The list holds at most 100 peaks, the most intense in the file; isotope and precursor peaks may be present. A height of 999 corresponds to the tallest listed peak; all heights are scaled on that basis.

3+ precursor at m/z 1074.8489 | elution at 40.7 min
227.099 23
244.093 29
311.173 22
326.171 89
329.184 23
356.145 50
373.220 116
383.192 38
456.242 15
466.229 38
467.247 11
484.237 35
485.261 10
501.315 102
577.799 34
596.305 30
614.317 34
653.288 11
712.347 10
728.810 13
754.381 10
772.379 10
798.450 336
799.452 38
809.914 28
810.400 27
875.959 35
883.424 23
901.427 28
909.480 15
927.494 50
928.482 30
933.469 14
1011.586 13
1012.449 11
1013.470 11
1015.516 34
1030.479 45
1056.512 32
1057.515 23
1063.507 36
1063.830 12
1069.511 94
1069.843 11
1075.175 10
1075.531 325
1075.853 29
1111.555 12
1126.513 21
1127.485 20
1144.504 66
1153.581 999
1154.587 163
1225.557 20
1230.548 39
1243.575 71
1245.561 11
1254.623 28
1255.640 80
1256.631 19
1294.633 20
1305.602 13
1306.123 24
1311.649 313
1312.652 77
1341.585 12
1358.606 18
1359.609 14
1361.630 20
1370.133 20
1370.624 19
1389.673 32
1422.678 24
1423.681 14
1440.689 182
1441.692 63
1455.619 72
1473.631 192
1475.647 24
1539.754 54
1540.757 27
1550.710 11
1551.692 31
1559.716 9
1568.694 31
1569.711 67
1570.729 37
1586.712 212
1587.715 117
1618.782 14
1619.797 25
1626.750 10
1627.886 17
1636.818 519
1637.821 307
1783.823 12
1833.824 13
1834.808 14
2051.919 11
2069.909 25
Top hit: EGGLKEGTEENVDDLPVEGTPEEPAEKPTR, high, 99%
PTMs: none
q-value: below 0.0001
Organism: Sordaria macrospora
Fragment matches: y3 373.220, y4 501.315, y7 798.450, y8 927.494, y9 1056.512, y10 1153.581, y11 1254.623, y12 1311.649, y13 1440.689, y14 1539.754, y15 1636.818, b3 244.093, b6 614.317, b8 772.379, b9 901.427, b10 1030.479, b11 1144.504, b12 1243.575, b13 1358.606, b14 1473.631, b15 1586.712, b20 2069.909, b26²⁺ 1361.630, y8-H2O 909.480, y12-NH3 1294.633, y13-H2O 1422.678, y13-NH3²⁺ 712.347, y15-H2O 1618.782, y15-NH3 1619.797, y15-H2O²⁺ 809.914, y15-NH3²⁺ 810.400, b6-H2O 596.305, b8-H2O 754.381, b9-H2O 883.424, b10-H2O 1012.449, b11-H2O 1126.513, b11-NH3 1127.485, b12-H2O 1225.557, b13-NH3 1341.585, b14-H2O 1455.619, b14-NH3²⁺ 728.810, b15-H2O 1568.694, b15-NH3 1569.711, b20-H2O 2051.919, int AEK-H2O 311.173, int DLP 326.171, int AEK 329.184, int PEE 356.145, int PVEG 383.192, int EKPT 456.242, int PVEGT 484.237, y7 M+1 799.452, y9 M+1 1057.515, y10 M+1 1154.587, y12 M+1 1312.652, b13 M+1 1359.609, y13-H2O M+1 1423.681, y13 M+1 1441.692, y14 M+1 1540.757, b15 M+1 1587.715, y15 M+1 1637.821

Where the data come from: This sample is of Sordaria macrospora origin. Recorded for this sample: strain: R19027 (wild type); genotype: wild type; genome: PRJNA391581; material: mycelium; time: 7 days; medium: BMM liquid medium; method: trypsin digestion, pH 8. The protease used was trypsin.